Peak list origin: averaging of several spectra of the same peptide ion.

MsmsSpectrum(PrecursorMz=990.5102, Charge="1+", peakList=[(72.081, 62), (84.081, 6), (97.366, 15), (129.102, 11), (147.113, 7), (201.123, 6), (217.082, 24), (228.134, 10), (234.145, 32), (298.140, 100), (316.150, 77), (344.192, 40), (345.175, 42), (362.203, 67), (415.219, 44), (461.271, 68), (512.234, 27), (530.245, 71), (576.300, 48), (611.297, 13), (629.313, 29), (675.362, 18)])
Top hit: DTVVDVQSK [0.99]
Matched intensity: 81% | Bond coverage: 7 of 8
Assignments:
| m/z | ion |
|---|---|
| 316.15 | b3+ |
| 530.25 | b5+ |
| 461.27 | y4+ |
| 362.20 | y3+ |
| 72.08 | imm. V |
| 576.30 | y5+ |
| 415.22 | b4+ |
| 344.19 | y3-H2O+ |
| 234.15 | y2+ |
| 629.31 | b6+ |
| 512.23 | b5-H2O+ |
| 217.08 | b2+ |
| 675.36 | y6+ |
| 611.30 | b6-H2O+ |
| 129.10 | y1-H2O+ |
| 228.13 | VQ internal |
| 147.11 | y1+ |
| 201.12 | TV internal |
| 84.08 | imm. K-NH3 |

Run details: The sample originates from Escherichia coli. Spectra were acquired by HCD fragmentation.